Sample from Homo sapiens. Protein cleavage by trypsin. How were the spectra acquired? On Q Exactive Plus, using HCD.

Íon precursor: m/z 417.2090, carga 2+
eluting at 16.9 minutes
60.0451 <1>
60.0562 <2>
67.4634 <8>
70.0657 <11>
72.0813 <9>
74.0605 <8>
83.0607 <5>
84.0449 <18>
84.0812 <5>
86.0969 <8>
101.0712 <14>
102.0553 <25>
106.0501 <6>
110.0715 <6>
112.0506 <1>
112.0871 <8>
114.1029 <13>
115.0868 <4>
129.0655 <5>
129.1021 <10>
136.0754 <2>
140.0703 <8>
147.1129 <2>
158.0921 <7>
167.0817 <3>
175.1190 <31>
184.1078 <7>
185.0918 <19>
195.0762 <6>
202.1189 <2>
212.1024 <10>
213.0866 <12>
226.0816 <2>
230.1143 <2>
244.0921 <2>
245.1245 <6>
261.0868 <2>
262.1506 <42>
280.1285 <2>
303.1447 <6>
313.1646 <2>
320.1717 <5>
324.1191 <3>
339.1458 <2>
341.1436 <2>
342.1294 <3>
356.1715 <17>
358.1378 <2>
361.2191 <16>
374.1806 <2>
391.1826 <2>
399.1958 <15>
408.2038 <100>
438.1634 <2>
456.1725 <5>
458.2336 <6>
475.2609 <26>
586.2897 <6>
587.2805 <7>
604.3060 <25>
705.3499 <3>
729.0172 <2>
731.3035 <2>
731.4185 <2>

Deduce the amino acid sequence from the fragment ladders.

The precursor is at m/z 417.2090, its charge is 2+, and its neutral mass is 832.403 Da.

Starting from water plus a proton (19.018), the y series reads from the C-terminus:
y1 175.1190: +156.1012 = R
y2 262.1506: +87.0316 = S
y3 361.2191: +99.0685 = V
y4 475.2609: +114.0418 = N
y5 604.3060: +129.0451 = E
y6 705.3499: +101.0439 = T
End of the y ladder to MH+: 128.06 = Q

The match is QTENVSR (calculated mass 832.404 Da).

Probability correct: 99%
Peaks accounted for:
imm S	60.05
imm V	72.08
imm T	74.06
imm E-H2O	84.04
a1	101.07
imm E	102.06
imm R-NH3	112.09
y1-NH3	158.09
y1	175.12
a2	202.12
b2-H2O	212.10
b2-NH3	213.09
int(EN-H2O)	226.08
b2	230.11
int(EN)	244.09
y2-NH3	245.12
y2	262.15
b3-H2O	341.14
b3-NH3	342.13
y3	361.22
parent-H2O++	408.20
b4-NH3	456.17
y4-NH3	458.23
y4	475.26
y5-H2O	586.29
y5-NH3	587.28
y5	604.31
y6	705.35